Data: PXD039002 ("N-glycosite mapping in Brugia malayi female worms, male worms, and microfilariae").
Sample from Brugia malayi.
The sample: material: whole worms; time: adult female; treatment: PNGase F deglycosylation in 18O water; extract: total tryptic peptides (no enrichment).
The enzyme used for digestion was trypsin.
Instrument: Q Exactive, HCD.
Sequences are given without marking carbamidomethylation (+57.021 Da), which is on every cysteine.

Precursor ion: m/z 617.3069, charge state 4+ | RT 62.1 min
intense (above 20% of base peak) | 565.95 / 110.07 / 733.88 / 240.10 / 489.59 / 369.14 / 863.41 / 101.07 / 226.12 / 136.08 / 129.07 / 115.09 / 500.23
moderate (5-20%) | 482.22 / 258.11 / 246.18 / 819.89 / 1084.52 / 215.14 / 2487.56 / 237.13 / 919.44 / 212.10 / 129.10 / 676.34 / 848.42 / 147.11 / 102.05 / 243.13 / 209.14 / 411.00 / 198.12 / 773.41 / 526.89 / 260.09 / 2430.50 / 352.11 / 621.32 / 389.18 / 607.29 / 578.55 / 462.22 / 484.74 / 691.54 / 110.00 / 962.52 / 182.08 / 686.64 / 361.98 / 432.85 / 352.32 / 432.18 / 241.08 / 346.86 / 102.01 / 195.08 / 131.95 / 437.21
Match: EQELLQSGDPQYAHYGGPLHVK
Confidence: fairly confident
Not ruled out: nothing close
Theoretical neutral mass: 2465.1975 Da
Precursor error: +0.4 ppm
Matched intensity: 63%
Backbone bonds with an ion: 8 of 21
Assignments:
imm(Q)	101.07
a1	102.05
imm(H)	110.07
y1-18	129.10
imm(Y)	136.08
y1	147.11
int(PQ-28)	198.12
int(HV-28)	209.14
int(GGP)	212.10
int(EL-28)	215.14
int(PQ)	226.12
int(HV)	237.13
b2-18	240.10
b2-17	241.08
int(EL)	243.13
y2	246.18
b2	258.11
int(SGD)	260.09
b3-18	369.14
int(PQY)	389.18
b4-18	482.22
y13^3	489.59
b4	500.23
y11^2	621.32
y13^2	733.88
y15^2	819.89
y16^2	863.41